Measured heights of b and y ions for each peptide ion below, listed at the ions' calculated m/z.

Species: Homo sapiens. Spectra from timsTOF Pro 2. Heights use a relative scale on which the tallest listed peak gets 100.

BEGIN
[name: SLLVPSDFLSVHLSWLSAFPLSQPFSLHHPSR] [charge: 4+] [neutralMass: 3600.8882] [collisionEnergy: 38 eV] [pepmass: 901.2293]
    Peak m/z        Abund   Annotation
======================================
     201.123            8           b2
     314.207          100           b3
     317.164           10         y5++
     359.204           14           y3
     413.276           24           b4
     417.222            3         y7++
     496.263           20           y4
     510.329            7           b5
     539.283           35         y9++
     603.312           14        y10++
     633.322            3           y5
     646.828           16        y11++
     746.406           10           y6
     751.897           16        y13++
     825.431           14        y14++
     833.438            7           y7
     904.466           11        y16++
     961.008            9        y17++
     980.506            3           y8
    1059.572           11          b10
    1077.559           10           y9
    1097.563           13        y19++
    1154.105           11        y20++
    1155.630            4        b21++
    1205.617            3          y10
    1222.635           12        y21++
    1272.169           12        y22++
    1292.649           11          y11
    1315.685           12        y23++
    1445.761            9        y25++
    1502.786            6          y13
    1595.317           11        y28++
END

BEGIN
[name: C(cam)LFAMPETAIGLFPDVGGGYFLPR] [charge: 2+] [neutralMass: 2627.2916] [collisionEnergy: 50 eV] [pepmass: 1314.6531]
    Peak m/z        Abund   Annotation
======================================
     274.122           70           b2
     385.256          100           y3
     492.228           42           b4
     623.268           54           b5
     720.321           49           b6
     752.409           88           y6
     849.363           33           b7
     866.452           51           y8
     950.411           30           b8
    1021.448           80           b9
    1134.532           62          b10
    1177.600           30          y11
    1191.554           38          b11
    1304.638           14          b12
    1324.668           29          y12
    1451.706           30          b13
    1494.774           17          y14
    1607.858           16          y15
END

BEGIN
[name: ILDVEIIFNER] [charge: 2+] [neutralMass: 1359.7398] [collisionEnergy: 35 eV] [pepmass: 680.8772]
    Peak m/z        Abund   Annotation
======================================
     342.202           89           b3
     441.271           19           b4
     565.273           77           y4
     570.313           72           b5
     678.357           75           y5
     791.441           18           y6
     920.484           19           y7
    1019.552           42           y8
    1134.579          100           y9
    1247.663           37          y10
END

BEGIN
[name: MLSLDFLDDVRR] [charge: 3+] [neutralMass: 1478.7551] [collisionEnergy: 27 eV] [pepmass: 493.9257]
    Peak m/z        Abund   Annotation
======================================
     273.161           25         y4++
     430.288           13           y3
     460.751          100         y7++
     518.265           68         y8++
     545.315           17           y4
     560.275           15           b5
     574.807           15         y9++
     618.323           81        y10++
     660.342            7           y5
     674.865           19        y11++
     773.426           47           y6
    1035.522           25           y8
END

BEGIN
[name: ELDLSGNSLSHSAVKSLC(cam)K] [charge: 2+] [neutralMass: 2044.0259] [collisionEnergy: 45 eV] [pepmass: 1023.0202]
    Peak m/z        Abund   Annotation
======================================
     358.161          100           b3
     471.245           56           b4
     729.341           27           b7
    1016.490           42          b10
    1316.699           19          y12
    1574.796           23          y15
    1625.813           42          b16
    1687.880           11          y16
END

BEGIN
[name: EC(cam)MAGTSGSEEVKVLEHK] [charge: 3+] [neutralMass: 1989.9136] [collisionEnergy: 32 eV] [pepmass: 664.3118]
    Peak m/z        Abund   Annotation
======================================
     284.172           54           y2
     290.081           94           b2
     421.121           27           b3
     492.158           11           b4
     526.298           11           y4
     555.811           67         y9++
     625.367           29           y5
     627.838          100        y11++
     671.354           90        y12++
     721.878           67        y13++
     750.389           56        y14++
     753.462           31           y6
     785.907           43        y15++
     852.530           33           y7
     981.573           11           y8
    1110.615           12           y9
END

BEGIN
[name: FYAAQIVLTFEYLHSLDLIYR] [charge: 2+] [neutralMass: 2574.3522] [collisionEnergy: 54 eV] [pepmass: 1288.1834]
    Peak m/z        Abund   Annotation
======================================
     338.182           63           y2
     453.213           59           b4
     564.350           20           y4
     581.272           86           b5
     694.356           53           b6
     792.461           73           y6
     879.493           45           y7
     906.508           20           b8
    1007.556           55           b9
    1016.552          100           y8
    1283.667           20          b11
    1292.700           55          y10
    1421.742           27          y11
    1568.811           47          y12
END

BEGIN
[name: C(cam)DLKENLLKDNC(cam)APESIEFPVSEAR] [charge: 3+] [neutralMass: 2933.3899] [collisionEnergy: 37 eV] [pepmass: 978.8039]
    Peak m/z        Abund   Annotation
======================================
     246.156           74           y2
     646.286           22           b5
     680.841           93        y12++
     787.869           83        b13++
     805.420           26           y7
     853.396           93        y15++
     934.463          100           y8
     944.432           54        b16++
     986.498           22           b8
    1000.974           26        b17++
    1114.593           22           b9
    1139.030           57        b19++
    1360.674           22          y12
    1503.693           24          b12
END

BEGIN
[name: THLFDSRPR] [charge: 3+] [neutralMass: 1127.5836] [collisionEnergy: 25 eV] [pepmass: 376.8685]
    Peak m/z        Abund   Annotation
======================================
     239.114           96           b2
     258.156           59         y4++
     272.172           50           y2
     352.198           25           b3
     445.746          100         y7++
     514.275           48         y8++
     515.305           26           y4
     614.293           12           b5
     630.332           25           y5
END

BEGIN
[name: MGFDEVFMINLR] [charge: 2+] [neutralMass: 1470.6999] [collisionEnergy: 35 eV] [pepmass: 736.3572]
    Peak m/z        Abund   Annotation
======================================
     336.138           73           b3
     402.246           32           y3
     451.165           67           b4
     515.330           56           y4
     580.207           78           b5
     646.370          100           y5
     679.276           44           b6
     793.439           72           y6
     892.507           38           y7
     957.384           52           b8
    1021.550           48           y8
    1136.577           29           y9
    1283.645           12          y10
    1340.667           26          y11
END